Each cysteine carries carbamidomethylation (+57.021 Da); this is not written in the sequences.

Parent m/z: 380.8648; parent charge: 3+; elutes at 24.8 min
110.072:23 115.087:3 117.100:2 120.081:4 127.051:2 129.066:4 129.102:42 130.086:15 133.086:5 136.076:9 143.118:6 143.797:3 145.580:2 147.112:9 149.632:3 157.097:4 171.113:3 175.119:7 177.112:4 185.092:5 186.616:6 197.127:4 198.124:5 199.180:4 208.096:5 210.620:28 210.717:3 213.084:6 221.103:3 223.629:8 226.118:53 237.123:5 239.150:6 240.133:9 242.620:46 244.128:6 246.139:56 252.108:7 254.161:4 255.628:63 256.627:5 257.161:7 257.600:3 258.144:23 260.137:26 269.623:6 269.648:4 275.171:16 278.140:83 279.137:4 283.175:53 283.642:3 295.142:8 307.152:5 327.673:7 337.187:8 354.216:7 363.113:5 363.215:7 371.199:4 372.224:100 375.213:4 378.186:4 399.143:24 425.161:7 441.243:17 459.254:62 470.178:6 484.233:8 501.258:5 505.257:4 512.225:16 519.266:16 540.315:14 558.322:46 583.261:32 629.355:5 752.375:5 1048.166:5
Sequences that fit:
- GGHM(+15.99)IAVSPQK | confident, 99%
PTMs: oxidation on M4; Monoisotopic mass: 1139.5757 Da; Intensity explained: 44%; Bonds covered: 8 of 10; Organism: Homo sapiens; Observed mass: 1139.573 Da; Residues the ladder does not order: G1-H3
Peak annotations: {"147.112": "y1", "275.171": "y2", "372.224": "y3", "186.616": "y3++", "459.254": "y4", "558.322": "y5", "629.355": "y6", "252.108": "b3", "399.143": "b4", "512.225": "b5", "583.261": "b6", "129.102": "y1-H2O", "130.086": "y1-NH3", "257.161": "y2-H2O", "258.144": "y2-NH3", "441.243": "y4-H2O", "540.315": "y5-H2O", "363.215": "y7-NH3++", "505.257": "y9-NH3++", "519.266": "b6-CH4SO", "484.233": "a5", "110.072": "Imm-H"}

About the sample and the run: Species sampled: Homo sapiens. enzyme=trypsin. Fragmentation: HCD.